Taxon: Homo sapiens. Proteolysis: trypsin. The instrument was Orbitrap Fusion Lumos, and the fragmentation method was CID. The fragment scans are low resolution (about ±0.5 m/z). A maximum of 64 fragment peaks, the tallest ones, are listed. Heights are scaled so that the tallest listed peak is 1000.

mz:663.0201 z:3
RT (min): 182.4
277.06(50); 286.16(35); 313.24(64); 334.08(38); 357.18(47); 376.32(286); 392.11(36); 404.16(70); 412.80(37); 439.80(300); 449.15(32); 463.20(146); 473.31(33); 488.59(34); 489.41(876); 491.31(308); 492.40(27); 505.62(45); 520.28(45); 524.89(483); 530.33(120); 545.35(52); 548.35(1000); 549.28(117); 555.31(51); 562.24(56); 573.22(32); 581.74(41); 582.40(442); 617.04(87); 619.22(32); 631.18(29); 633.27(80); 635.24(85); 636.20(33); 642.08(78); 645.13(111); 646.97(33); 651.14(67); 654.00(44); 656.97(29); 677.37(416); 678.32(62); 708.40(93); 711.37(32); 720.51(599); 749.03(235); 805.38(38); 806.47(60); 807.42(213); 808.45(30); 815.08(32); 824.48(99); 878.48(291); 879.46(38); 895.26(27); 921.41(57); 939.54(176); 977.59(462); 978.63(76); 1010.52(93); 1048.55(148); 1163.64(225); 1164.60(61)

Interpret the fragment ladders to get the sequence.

The neutral mass is 1986.038 Da for the 3+ precursor at m/z 663.0201.

The y series goes from the C-terminus, and its starting value is water plus a proton (19.018):
y1 376.32: +357.30 = K(+229.16)
y2 491.31: +114.99 = D
y3 548.35: +57.04 = G
y4 677.37: +129.02 = E
y5 824.48: +147.11 = F
y6 939.54: +115.06 = D
y7 1010.52: +70.98 = A
Final y -> MH+: 976.53 = a gap that this step does not resolve

b series from the N-terminal end, starting value H+ (1.007):
b? 545.35: +544.34 = possibly E + W, after taking off the terminal +229.16 (order not shown)
b? 708.40: +163.05 = Y
b? 807.42: +99.02 = V
b? 878.48: +71.06 = A
b? 977.59: +99.11 = V
b? 1048.55: +70.96 = A
b? 1163.64: +115.09 = D

From these steps alone: <gap 544.34>YVAVADFEGDK(tmt).

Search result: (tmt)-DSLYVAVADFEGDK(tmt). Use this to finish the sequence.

Gap 544.34 -> (tmt)-DSL (544.306)
The peptide's calculated mass is 1986.035 Da.

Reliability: confident
Labelled peaks:
376.32  y1
412.80  y5++
439.80  b6++
473.31  y2-H2O
489.41  b7++
491.31  y2
492.40  y2 isotope
524.89  b8++
530.33  y3-H2O
545.35  b3
548.35  y3
549.28  y3 isotope
555.31  y8++
582.40  b9++
677.37  y4
678.32  y4 isotope
708.40  b4
711.37  b11-H2O++
720.51  b11++
749.03  b12++
807.42  b5
808.45  b5 isotope
824.48  y5
878.48  b6
879.46  b6 isotope
921.41  y6-H2O
939.54  y6
977.59  b7
978.63  b7 isotope
1010.52  y7
1048.55  b8
1163.64  b9
1164.60  b9 isotope